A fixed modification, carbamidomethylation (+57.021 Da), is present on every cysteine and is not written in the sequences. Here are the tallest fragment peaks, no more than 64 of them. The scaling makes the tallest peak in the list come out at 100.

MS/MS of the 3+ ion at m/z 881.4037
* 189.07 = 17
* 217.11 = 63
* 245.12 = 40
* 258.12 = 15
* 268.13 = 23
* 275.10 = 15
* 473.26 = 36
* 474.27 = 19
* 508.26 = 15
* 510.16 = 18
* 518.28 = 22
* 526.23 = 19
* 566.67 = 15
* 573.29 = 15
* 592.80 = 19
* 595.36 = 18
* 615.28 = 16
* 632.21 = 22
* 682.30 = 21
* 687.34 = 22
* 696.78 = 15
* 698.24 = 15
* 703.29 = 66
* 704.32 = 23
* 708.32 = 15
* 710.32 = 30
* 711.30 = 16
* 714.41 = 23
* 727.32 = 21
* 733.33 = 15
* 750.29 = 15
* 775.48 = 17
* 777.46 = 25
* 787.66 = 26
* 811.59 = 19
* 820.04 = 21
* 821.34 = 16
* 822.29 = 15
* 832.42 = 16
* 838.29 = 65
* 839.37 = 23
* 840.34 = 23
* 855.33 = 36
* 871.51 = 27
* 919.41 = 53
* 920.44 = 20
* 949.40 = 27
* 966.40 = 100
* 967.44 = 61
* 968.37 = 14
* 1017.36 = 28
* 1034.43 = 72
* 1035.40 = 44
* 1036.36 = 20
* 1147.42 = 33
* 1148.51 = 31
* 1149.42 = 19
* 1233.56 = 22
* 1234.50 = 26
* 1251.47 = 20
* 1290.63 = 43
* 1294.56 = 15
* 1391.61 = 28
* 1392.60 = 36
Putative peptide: SEIENHQQPSTPFLDSEANNEQK (99%)
Elemental formula: C110H168N32O44
Precursor error: +0.0 ppm
Intensity explained: 60%
From protein: Mannose-6-phosphate isomerase, type II (Tery_4760, Q10VL0)
Neutral mass: 2641.189 Da
Residues whose order the peaks leave open: S1-E2, I3-N5, P9-T11, N20-E21, Q22-K23
Interpreted peaks:
ion	m/z
y(2)	275.10
y(4)	518.28
y(5)	632.21
y(6)	703.29
y(7)	832.42
y(8)	919.41
y(9)	1034.43
y(10)	1147.42
y(11)	1294.56
y(12)	1391.61
y(12)²⁺	696.78
b(2)	217.11
b(5)	573.29
b(6)	710.32
b(7)	838.29
b(8)	966.40
b(11)	1251.47
y(2)-NH3	258.12
y(5)-NH3	615.28
y(9)-NH3	1017.36
y(12)-H2O²⁺	687.34
b(7)-NH3	821.34
b(8)-NH3	949.40
b(11)-H2O	1233.56
b(11)-NH3	1234.50
a(2)	189.07
a(6)	682.30
y(6) isotope	704.32
b(6) isotope	711.30
b(7) isotope	839.37
y(8) isotope	920.44
b(8) isotope	967.44
y(9) isotope	1035.40

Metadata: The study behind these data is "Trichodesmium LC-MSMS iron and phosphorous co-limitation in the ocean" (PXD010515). Organism: Trichodesmium erythraeum IMS101. Experimental condition: strain: IMS101. Proteins were proteolysed with trypsin. Which instrument? Orbitrap Fusion. The fragment scans are low resolution (about ±0.5 m/z).